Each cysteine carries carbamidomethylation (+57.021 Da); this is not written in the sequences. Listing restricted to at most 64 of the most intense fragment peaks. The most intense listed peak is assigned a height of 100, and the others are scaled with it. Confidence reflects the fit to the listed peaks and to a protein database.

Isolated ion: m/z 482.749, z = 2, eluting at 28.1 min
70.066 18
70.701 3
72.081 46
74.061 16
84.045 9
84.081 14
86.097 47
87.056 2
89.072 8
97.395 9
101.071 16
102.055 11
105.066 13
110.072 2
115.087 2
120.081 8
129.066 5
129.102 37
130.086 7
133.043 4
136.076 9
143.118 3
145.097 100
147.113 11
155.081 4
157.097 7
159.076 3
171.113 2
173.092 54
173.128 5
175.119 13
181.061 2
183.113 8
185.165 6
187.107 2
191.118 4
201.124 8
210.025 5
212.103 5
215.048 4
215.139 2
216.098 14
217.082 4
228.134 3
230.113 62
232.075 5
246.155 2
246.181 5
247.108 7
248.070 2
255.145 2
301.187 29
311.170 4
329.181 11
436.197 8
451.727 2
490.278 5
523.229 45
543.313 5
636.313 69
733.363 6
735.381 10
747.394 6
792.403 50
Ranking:
#1 TAGVLSTCR, very high, 99%
Molecular formula: C38H69N13O14S; Monoisotopic mass: 963.4808 Da; Intensity explained: 75%; Taxon: Porites lobata; Neutral mass: 963.483 Da; Order taken from the database: T1-A2, T7-C8
Peaks accounted for: V immonium 72.081 | a1 74.061 | L/I immonium 86.097 | int. AG-CO 101.071 | int. AG 129.066 | int. GV-CO 129.102 | C(cam) immonium 133.043 | a2 145.097 | b2-H2O 155.081 | int. GV 157.097 | b2 173.092 | int. LS-CO 173.128 | y1 175.119 | int. LS-H2O 183.113 | int. LS 201.124 | b3-H2O 212.103 | int. AGV 228.134 | b3 230.113 | a4 301.187 | b4-H2O 311.170 | b4 329.181 | y3 436.197 | y4 523.229 | y5 636.313 | y6 735.381 | y7 792.403

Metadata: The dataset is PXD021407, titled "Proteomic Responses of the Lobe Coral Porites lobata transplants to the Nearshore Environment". Taxon: Porites lobata. Reciprocal transplant experiment with lobe coral colonies from a polluted nearshore site and a less polluted offshore site, testing whether the populations are locally adapted. Fragments of three colonies per population were back- or cross-transplanted for 30 days (4 origin-by-site treatments) and the coral host proteome was compared. The peptides come from proteins digested with trypsin. Peptides were fragmented with HCD and the spectra were recorded on Q Exactive.